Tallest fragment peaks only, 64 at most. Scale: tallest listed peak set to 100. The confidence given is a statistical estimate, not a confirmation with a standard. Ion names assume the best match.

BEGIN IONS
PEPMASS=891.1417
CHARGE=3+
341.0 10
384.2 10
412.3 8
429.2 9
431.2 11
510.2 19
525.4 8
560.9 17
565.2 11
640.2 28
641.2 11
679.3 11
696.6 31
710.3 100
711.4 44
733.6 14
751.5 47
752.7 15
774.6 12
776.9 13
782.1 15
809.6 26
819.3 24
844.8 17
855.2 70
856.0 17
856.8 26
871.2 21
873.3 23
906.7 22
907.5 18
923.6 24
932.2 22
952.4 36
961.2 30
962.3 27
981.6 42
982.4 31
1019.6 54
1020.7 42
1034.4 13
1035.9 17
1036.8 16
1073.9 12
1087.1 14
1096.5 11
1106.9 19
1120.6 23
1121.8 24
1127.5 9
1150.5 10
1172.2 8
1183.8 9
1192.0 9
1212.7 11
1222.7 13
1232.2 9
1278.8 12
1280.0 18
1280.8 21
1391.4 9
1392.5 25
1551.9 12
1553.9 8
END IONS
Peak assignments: b5 (412.3) | b6 (525.4) | y10(2+) (560.9) | b14(2+) (640.2) | b15(2+) (696.6) | y6 (710.3) | y6 M+1 (711.4) | b8-H2O (733.6) | b8 (751.5) | b8 M+1 (752.7) | b16(2+) (776.9) | y15(2+) (819.3) | b19(2+) (932.2) | y18(2+) (961.2) | b20(2+) (981.6) | y9 (1019.6) | y9 M+1 (1020.7) | b11 (1035.9) | b12 (1106.9) | y10 (1120.6) | y21-H2O(2+) (1121.8) | b24(2+) (1192.0) | b14 (1278.8) | y11 (1280.8) | b16 (1551.9)
Peptide matches:
#1 GAGLLLLLGQVADGLC(+57.02)TPLVGYEADR - 90%
Mods: carbamidomethylation on C16
Elemental formula: C118H195N31O37S
Monoisotopic mass: 2670.4051 Da
Intensity explained: 50%
Precursor neutral mass: 2670.403 Da
Order taken from the database: G1-L5, G9-V11, D13-G14, P18-L19, G21-A24, D25-R26

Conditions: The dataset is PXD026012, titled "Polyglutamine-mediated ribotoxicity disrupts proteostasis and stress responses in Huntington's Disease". The study covers Homo sapiens and Mus musculus. Sample conditions: method: CID, ion trap MS/MS peak list (MaxQuant). The protease used was trypsin. MS2 resolution: low (0.5 m/z tolerance).